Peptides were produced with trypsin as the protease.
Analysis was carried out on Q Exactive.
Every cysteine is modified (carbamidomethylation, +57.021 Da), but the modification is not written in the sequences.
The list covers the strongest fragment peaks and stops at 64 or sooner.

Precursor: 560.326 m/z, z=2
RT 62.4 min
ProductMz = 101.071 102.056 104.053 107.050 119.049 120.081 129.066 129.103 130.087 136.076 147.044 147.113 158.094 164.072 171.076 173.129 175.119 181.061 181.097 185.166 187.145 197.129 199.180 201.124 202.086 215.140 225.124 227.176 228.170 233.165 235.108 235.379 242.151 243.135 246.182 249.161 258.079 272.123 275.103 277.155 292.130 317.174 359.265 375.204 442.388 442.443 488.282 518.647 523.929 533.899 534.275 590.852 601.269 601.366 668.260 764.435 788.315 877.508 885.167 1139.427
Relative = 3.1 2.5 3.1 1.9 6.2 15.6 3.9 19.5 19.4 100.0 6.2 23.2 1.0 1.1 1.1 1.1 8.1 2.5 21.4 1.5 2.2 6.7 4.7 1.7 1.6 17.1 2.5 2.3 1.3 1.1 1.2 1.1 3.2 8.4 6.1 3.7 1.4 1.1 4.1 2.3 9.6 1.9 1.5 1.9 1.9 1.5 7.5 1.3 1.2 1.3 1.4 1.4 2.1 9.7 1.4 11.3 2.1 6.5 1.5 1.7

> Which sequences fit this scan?
ELLYLLAER
Confidence: 99%
Other contenders: n/a

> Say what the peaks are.
102.056: a1 | 136.076: immonium Y | 158.094: y1-NH3 | 175.119: y1 | 199.180: LL-CO internal | 215.140: a2 | 225.124: b2-H2O | 227.176: LL internal | 243.135: b2 | 249.161: LY-CO internal | 277.155: LY internal | 375.204: y3 | 488.282: y4 | 601.366: y5 | 764.435: y6 | 877.508: y7

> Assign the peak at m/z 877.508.
What appears at m/z 877.508 is y7, namely the last 7 residues (LYLLAER), charge 1+.

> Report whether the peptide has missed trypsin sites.
None.

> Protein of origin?
DNA 3'-5' helicase (FUT82_04030, A0AAE6IS36, Treponema phagedenis), residues 369 to 377; the same sequence is also encoded elsewhere (other genes: 1).